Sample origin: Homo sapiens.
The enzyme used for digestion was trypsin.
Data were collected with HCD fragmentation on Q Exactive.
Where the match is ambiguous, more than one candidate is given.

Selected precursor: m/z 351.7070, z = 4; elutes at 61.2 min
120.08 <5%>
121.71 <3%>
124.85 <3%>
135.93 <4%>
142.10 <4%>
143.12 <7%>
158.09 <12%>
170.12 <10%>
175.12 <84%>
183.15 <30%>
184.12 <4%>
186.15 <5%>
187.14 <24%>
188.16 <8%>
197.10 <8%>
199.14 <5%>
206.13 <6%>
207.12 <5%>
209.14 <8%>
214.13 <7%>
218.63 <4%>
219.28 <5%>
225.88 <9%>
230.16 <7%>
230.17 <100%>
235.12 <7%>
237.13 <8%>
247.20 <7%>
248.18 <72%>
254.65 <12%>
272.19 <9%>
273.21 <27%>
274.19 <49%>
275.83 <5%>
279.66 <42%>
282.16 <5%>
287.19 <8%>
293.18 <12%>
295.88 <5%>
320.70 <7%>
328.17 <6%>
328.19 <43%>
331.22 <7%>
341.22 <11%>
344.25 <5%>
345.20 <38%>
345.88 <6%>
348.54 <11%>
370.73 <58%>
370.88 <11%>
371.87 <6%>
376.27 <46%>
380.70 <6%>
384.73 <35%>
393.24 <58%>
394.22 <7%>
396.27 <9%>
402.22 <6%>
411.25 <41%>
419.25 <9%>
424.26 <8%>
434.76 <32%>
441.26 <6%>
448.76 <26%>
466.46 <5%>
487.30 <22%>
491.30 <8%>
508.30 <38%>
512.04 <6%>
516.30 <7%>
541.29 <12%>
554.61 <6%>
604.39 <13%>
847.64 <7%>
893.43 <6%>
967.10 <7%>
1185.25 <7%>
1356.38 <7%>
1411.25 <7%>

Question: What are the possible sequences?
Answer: [+229.1629]-DGRPLQPHVR (high, 99%)

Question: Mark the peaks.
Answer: y1-NH3 = 158.09 | y1 = 175.12 | y3++ = 206.13 | intact tag = 230.17 | y4++ = 254.65 | y2 = 274.19 | b3++ = 279.66 | b4++ = 328.19 | b1 = 345.20 | b5++ = 384.73 | y3-NH3 = 394.22 | b2 = 402.22 | y3 = 411.25 | int GRPL = 424.26 | b6++ = 448.76 | y4 = 508.30 | b3-NH3 = 541.29

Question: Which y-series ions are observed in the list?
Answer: y1, y2, y3 and y4.